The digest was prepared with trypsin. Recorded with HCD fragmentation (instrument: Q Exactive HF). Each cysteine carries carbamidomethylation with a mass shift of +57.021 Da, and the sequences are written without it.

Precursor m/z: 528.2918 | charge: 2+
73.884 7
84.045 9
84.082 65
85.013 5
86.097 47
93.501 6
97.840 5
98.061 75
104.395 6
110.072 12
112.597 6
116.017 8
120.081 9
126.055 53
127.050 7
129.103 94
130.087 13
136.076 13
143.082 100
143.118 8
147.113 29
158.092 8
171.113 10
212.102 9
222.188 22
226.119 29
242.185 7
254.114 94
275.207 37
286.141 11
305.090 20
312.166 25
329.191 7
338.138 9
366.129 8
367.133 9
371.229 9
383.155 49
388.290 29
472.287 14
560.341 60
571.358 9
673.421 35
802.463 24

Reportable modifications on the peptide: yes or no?
Yes, record formylation on the N-terminus.

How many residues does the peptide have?
It has 9 residues.

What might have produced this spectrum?
(fo)-PQEIGDIKK (probable)

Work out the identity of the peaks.
129.103 y1-H2O, 254.114 b2, 98.061 a1, 84.082 Imm-K-NH3, 560.341 y5, 126.055 b1, 383.155 b3, 86.097 Imm-L/I, 275.207 y2, 673.421 y6, 226.119 a2, 147.113 y1, 388.290 y3, 802.463 y7, 130.087 y1-NH3, 286.141 internal IGD, 171.113 internal IG, 84.045 Imm-E-H2O, 366.129 b3-NH3, 143.118 internal IG-CO, 242.185 internal IK

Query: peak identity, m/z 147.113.
The peak at m/z 147.113 comes from y1, that is, the last residue (K), charge 1+.

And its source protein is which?
60S ribosomal protein L38 (SMACR_03089, A0A8S8ZGZ8), residues 2 to 10.